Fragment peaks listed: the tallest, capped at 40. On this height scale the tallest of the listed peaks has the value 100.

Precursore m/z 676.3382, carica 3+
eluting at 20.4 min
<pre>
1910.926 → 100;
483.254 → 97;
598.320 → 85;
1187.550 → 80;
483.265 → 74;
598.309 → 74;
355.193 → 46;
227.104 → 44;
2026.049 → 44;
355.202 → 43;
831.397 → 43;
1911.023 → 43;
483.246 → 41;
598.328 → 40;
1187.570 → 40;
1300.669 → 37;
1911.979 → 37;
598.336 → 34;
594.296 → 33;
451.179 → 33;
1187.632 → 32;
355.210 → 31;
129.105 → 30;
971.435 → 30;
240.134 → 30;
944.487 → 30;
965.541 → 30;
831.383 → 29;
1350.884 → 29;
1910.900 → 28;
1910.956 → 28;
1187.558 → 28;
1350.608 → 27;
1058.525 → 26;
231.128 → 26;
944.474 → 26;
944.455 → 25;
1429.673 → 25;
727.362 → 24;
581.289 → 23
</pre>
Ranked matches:
1. VDMKEVELNELEPEKQP (prob. 0.90)
Chemical formula: C87H143N21O32S
Calculated mass: 2025.9929 Da
Error: -0.1 ppm
Source protein: Amino acid transporter heavy chain SLC3A2 (SLC3A2, P08195)
Residues: 108-124
Precursor neutral mass: 2025.993 Da
Residues the ladder does not order: V1-E7, P13-P17
Assignments: y2-NH3 (227.104), y3-NH3 (355.202), y4-H2O (483.254), y5-NH3 (581.289), b10(2+) (594.296), y5 (598.320), y6 (727.362), b7 (831.397), b8 (944.474), b9 (1058.525), b10 (1187.558), b11 (1300.669), b12 (1429.673), y16-NH3 (1910.900)

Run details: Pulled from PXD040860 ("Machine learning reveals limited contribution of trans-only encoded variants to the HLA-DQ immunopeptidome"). Taxonomy: Homo sapiens. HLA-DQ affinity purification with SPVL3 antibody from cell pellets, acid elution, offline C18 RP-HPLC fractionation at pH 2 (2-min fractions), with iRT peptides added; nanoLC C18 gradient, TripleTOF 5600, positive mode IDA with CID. Conditions of this sample: run type: fraction series; strain: IHW09023; material: HLA-homozygous B lymphoblastoid cells; medium: RPMI with 15% fetal bovine serum and sodium pyruvate; extract: HLA-DQ-bound peptides (SPVL3 antibody affinity eluate); fraction: RP-HPLC fraction 21. Data were acquired on peptides that had not been treated with a protease. Measured on TripleTOF 5600.